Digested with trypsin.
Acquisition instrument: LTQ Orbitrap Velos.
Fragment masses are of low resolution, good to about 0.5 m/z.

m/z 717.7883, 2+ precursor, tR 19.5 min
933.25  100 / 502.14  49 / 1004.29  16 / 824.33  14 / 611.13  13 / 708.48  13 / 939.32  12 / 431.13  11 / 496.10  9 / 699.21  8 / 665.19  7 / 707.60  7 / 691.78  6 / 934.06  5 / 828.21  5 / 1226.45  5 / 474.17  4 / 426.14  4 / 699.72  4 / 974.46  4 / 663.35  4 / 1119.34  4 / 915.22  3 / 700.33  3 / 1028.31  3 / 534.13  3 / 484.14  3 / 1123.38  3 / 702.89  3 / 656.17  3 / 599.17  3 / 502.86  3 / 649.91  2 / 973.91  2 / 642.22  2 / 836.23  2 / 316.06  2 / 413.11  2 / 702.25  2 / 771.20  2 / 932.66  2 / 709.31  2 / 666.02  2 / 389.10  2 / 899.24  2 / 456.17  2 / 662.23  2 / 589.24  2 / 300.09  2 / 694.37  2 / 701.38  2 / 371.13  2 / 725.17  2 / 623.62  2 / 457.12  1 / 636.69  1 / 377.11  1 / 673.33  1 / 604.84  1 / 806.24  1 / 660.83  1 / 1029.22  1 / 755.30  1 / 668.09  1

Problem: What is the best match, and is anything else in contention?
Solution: MLADAPPQDPSCCS
Reliability: secure

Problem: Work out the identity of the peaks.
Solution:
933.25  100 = y9 / 502.14  49 = b5 / 1004.29  16 = y10 / 824.33  14 = b8 / 611.13  13 = y6 / 708.48  13 = p-H2O 2+ / 939.32  12 = b9 / 431.13  11 = b4 / 496.10  9 = y5 / 699.21  8 = unassigned / 665.19  7 = unassigned / 707.60  7 = unassigned / 691.78  6 = unassigned / 934.06  5 = y9 13C / 828.21  5 = unassigned / 1226.45  5 = b12 / 474.17  4 = a5 / 426.14  4 = unassigned / 699.72  4 = unassigned / 974.46  4 = unassigned / 663.35  4 = unassigned / 1119.34  4 = y11 / 915.22  3 = y9-H2O / 700.33  3 = unassigned / 1028.31  3 = unassigned / 534.13  3 = unassigned / 484.14  3 = b5-H2O / 1123.38  3 = b11 / 702.89  3 = unassigned / 656.17  3 = unassigned / 599.17  3 = b6 / 502.86  3 = unassigned / 649.91  2 = unassigned / 973.91  2 = unassigned / 642.22  2 = unassigned / 836.23  2 = y8 / 316.06  2 = b3 / 413.11  2 = b4-H2O / 702.25  2 = unassigned / 771.20  2 = unassigned / 932.66  2 = unassigned / 709.31  2 = unassigned / 666.02  2 = unassigned / 389.10  2 = unassigned / 899.24  2 = unassigned / 456.17  2 = unassigned / 662.23  2 = unassigned / 589.24  2 = unassigned / 300.09  2 = unassigned / 694.37  2 = unassigned / 701.38  2 = unassigned / 371.13  2 = unassigned / 725.17  2 = unassigned / 623.62  2 = unassigned / 457.12  1 = unassigned / 636.69  1 = unassigned / 377.11  1 = unassigned / 673.33  1 = unassigned / 604.84  1 = unassigned / 806.24  1 = unassigned / 660.83  1 = unassigned / 1029.22  1 = unassigned / 755.30  1 = unassigned / 668.09  1 = unassigned

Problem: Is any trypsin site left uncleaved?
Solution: No missed cleavages.

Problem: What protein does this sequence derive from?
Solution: Inter-alpha-trypsin inhibitor heavy chain H2 (ITIH2, P19823), residues 639 to 652.